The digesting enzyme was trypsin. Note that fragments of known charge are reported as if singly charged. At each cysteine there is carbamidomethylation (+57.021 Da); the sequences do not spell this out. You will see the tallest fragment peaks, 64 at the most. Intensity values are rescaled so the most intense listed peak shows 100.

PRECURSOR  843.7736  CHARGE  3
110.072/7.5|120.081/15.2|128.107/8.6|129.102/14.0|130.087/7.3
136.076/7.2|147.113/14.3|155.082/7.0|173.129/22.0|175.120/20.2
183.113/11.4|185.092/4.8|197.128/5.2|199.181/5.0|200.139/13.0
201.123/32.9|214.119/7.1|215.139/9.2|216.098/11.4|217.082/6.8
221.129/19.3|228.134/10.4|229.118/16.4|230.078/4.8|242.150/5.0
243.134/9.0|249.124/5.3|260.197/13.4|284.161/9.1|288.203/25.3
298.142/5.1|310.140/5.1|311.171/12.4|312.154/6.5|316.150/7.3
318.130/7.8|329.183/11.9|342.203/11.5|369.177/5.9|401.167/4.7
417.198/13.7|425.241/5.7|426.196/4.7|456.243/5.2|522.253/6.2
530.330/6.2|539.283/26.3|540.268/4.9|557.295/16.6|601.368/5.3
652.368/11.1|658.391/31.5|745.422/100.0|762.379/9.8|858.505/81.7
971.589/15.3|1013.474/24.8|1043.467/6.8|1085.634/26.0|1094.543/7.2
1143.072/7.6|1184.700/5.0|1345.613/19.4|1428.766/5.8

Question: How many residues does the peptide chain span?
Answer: 23 amino acid residues.

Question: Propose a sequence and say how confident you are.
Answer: VTTDVNDLDKDEVNIISGALELR (0.99)

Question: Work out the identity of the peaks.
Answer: a2 173.129; y1 175.120; b2-H2O 183.113; int. NI-CO 200.139; b2 201.123; int. VN 214.119; int. LE-CO 215.139; int. SGA 216.098; int. TD 217.082; int. NI 228.134; int. DL 229.118; int. ND 230.078; int. GAL 242.150; int. LE 243.134; b3-H2O 284.161; y2 288.203; int. TDV-H2O 298.142; int. TDV 316.150; int. TTD 318.130; int. ISGA 329.183; b4 417.198; int. EVNI 456.243; y4 530.330; y5 601.368; y6 658.391; y7 745.422; y8 858.505; y9 971.589; y10 1085.634; y11 1184.700; b12 1345.613; y13 1428.766

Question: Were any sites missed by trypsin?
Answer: 1: after K10.

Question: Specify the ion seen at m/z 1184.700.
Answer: m/z 1184.700 = y11; the last 11 residues (VNIISGALELR), charge 1+.

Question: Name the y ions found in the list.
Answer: y1, y2, y4, y5, y6, y7, y8, y9, y10, y11 and y13.

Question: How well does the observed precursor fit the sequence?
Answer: The calculated m/z comes out at 843.7729, for an error of +0.8 ppm.